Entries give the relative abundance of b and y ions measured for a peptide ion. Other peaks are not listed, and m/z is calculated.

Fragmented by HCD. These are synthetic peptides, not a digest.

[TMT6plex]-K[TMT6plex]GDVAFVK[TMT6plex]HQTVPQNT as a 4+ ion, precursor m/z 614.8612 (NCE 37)
120.066 [140] [y1]
234.108 [90] [y2]
362.167 [60] [y3]
380.242 [549] [b3^2+]
429.776 [80] [b4^2+]
459.220 [430] [y4]
465.295 [230] [b5^2+]
511.664 [480] [b8^3+]
538.829 [230] [b6^2+]
557.350 [659] [b9^3+]
588.363 [120] [b7^2+]
600.036 [999] [b10^3+]
633.719 [969] [b11^3+]
666.742 [360] [b12^3+]
759.477 [90] [b3]
835.521 [90] [b9^2+]
899.551 [40] [b10^2+]
929.582 [50] [b5]
1076.651 [40] [b6]

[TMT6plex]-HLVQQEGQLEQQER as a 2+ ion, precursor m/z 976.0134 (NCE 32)
175.119 [320] [y1]
304.162 [50] [y2]
367.229 [999] [b1]
432.220 [70] [y3]
480.313 [829] [b2]
560.279 [310] [y4]
575.314 [60] [b8^2+]
579.382 [629] [b3]
631.856 [30] [b9^2+]
689.321 [90] [y5]
696.378 [40] [b10^2+]
707.440 [300] [b4]
760.407 [30] [b11^2+]
802.405 [100] [y6]
824.436 [20] [b12^2+]
835.499 [170] [b5]
888.958 [40] [b13^2+]
930.464 [50] [y7]
964.541 [280] [b6]
987.485 [410] [y8]
1021.563 [60] [b7]
1116.528 [190] [y9]
1149.621 [140] [b8]
1244.587 [230] [y10]
1262.705 [100] [b9]
1372.645 [430] [y11]
1391.748 [160] [b10]
1471.714 [470] [y12]
1519.807 [40] [b11]
1584.798 [390] [y13]
1647.865 [20] [b12]
1776.908 [70] [b13]

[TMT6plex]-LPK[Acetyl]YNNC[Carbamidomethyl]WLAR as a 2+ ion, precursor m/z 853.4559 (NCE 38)
175.119 [370] [y1]
246.156 [90] [y2]
343.254 [999] [b1]
359.240 [80] [y3]
440.307 [30] [b2]
501.285 [60] [b6^2+]
545.319 [50] [y4]
581.300 [70] [b7^2+]
610.413 [210] [b3]
682.332 [50] [y10^2+]
705.350 [230] [y5]
773.476 [90] [b4]
819.393 [80] [y6]
887.519 [50] [b5]
933.436 [110] [y7]
1001.562 [40] [b6]
1096.499 [160] [y8]
1161.592 [50] [b7]
1266.605 [60] [y9]
1347.672 [70] [b8]
1363.658 [539] [y10]
1531.793 [30] [b10]

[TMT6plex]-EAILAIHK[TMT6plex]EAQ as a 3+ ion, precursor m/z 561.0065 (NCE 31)
147.076 [106] [y1]
421.240 [741] [y5^2+]
430.250 [45] [b2]
477.782 [151] [y6^2+]
489.303 [620] [b7^2+]
513.301 [182] [y7^2+]
543.334 [333] [b3]
656.418 [469] [b4]
661.903 [45] [y10^2+]
667.932 [151] [b8^2+]
704.414 [635] [y4]
727.455 [999] [b5]
732.453 [45] [b9^2+]
767.971 [76] [b10^2+]
840.539 [530] [b6]
841.473 [454] [y5]
954.557 [61] [y6]
1025.594 [45] [y7]

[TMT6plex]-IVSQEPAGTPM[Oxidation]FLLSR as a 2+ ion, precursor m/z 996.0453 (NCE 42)
175.119 [290] [y1]
262.151 [70] [y2]
343.254 [999] [b1]
375.235 [60] [y3]
442.323 [490] [b2]
488.319 [70] [y4]
529.355 [280] [b3]
635.388 [120] [y5]
657.413 [290] [b4]
786.456 [460] [b5]
883.509 [40] [b6]
954.546 [70] [b7]
1011.567 [60] [b8]
1112.615 [70] [b9]

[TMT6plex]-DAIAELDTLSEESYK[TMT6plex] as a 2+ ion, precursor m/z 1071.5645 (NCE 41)
345.197 [799] [b1]
376.276 [390] [y1]
416.234 [999] [b2]
529.318 [629] [b3]
539.339 [180] [y2]
600.355 [400] [b4]
626.371 [240] [y3]
729.398 [370] [b5]
755.414 [110] [y4]
842.482 [80] [b6]
884.456 [40] [y5]
957.509 [190] [b7]
971.488 [90] [y6]
1058.557 [60] [b8]
1084.572 [30] [y7]
1171.641 [10] [b9]
1185.620 [50] [y8]
1258.673 [10] [b10]
1300.647 [20] [y9]
1413.731 [10] [y10]